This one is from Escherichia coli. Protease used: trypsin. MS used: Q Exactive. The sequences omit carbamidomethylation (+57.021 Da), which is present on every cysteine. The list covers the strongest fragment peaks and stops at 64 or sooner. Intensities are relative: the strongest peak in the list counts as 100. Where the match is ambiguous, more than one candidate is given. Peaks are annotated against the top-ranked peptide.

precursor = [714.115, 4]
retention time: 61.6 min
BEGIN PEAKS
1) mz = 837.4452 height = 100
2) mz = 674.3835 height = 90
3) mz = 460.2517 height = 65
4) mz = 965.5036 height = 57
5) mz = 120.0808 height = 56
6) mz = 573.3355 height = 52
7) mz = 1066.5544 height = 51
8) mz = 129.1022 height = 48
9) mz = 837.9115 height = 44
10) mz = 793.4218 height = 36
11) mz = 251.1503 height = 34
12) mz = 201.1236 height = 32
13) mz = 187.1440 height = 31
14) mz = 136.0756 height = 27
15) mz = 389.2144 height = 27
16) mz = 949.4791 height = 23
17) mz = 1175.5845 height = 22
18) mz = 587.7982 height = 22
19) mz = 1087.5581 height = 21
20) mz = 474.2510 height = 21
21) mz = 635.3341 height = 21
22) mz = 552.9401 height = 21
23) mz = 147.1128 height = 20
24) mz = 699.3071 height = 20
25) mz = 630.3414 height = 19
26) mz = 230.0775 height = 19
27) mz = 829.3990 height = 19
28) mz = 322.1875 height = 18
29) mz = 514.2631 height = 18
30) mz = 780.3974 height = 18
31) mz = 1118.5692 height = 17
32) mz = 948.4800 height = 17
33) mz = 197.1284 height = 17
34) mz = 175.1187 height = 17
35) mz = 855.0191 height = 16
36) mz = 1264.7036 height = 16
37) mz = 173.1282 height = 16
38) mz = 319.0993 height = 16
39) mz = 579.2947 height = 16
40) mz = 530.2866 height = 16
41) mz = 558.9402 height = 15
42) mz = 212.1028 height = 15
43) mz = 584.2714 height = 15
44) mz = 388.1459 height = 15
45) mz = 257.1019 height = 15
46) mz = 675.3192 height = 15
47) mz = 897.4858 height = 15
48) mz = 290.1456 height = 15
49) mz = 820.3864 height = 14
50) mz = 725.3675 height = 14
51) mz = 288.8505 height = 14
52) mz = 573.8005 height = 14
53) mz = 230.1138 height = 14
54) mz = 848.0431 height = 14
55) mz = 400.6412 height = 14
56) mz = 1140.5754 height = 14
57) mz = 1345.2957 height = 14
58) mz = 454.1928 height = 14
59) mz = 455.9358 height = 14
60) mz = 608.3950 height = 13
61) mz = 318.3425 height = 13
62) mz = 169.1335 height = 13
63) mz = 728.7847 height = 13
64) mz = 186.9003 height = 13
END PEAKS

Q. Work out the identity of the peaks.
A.
- 175.1187: y1
- 290.1456: y2
- 389.2144: y3
- 460.2517: y4
- 573.3355: y5
- 674.3835: y6
- 837.4452: y7
- 965.5036: y8
- 1066.5544: y9
- 251.1503: b2
- 322.1875: b3
- 793.4218: b7
- 1087.5581: b9
- 587.7982: b10^2
- 780.3974: b14^2
- 837.9115: b15^2
- 558.9402: b15^3
- 948.4800: y8-NH3
- 474.2510: y8-H2O^2
- 635.3341: b11-H2O^2
- 829.3990: b15-NH3^2
- 173.1282: internal SI-CO
- 201.1236: internal SI
- 212.1028: internal TQ-H2O
- 230.0775: internal ND
- 230.1138: internal TQ
- 388.1459: internal GTND
- 120.0808: imm F
- 136.0756: imm Y

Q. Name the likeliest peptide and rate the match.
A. HLAKEVDFFSIGTNDLTQYTLAVDR, 99%

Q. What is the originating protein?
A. Phosphoenolpyruvate-protein phosphotransferase (ptsI, P08839), residues 441 to 465.

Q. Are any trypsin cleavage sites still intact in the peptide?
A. No cut occurred after K4, so the count is 1.

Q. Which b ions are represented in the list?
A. b2, b3, b7, b9, b10, b14 and b15.